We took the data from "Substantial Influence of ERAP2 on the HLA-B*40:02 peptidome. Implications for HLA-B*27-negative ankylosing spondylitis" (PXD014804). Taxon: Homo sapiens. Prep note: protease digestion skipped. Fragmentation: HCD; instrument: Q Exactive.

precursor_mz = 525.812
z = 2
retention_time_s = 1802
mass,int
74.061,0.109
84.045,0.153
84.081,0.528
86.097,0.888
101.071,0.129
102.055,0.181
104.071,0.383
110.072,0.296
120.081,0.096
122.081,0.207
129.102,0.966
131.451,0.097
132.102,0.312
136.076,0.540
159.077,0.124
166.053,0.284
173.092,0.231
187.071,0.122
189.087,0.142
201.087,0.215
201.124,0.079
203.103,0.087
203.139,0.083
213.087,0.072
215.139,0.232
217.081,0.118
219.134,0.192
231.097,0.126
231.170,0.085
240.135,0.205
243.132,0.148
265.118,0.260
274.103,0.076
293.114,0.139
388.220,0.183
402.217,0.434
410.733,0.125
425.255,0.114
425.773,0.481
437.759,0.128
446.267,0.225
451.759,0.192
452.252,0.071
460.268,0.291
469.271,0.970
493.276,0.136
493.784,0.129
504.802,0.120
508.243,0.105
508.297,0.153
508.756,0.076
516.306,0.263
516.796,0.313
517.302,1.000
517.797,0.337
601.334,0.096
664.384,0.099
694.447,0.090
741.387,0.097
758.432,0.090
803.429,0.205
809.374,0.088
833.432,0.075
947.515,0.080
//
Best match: AERIRGHVL (98%)
Molecular formula: C45H79N17O12
Matched intensity: 36%
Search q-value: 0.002
Protein: Pumilio homolog 1 (PUM1, Q14671)
Position in protein: 918-926
Protein's organism: Homo sapiens
Residues whose order the peaks leave open: A1-E2, I4-R5, G6-H7
Ion assignments: precursor-NH3++ at 517.302, immonium L/I at 86.097, y7++ at 425.773, b7-NH3++ at 402.217, y1+ at 132.102, immonium H at 110.072, b8++ at 460.268, a2+ at 173.092, b2+ at 201.087, b7-NH3+ at 803.429, b8-NH3++ at 451.759, immonium E at 102.055, immonium E-H2O at 84.045, b7++ at 410.733, y4+ at 425.255, y6+ at 694.447, y2+ at 231.170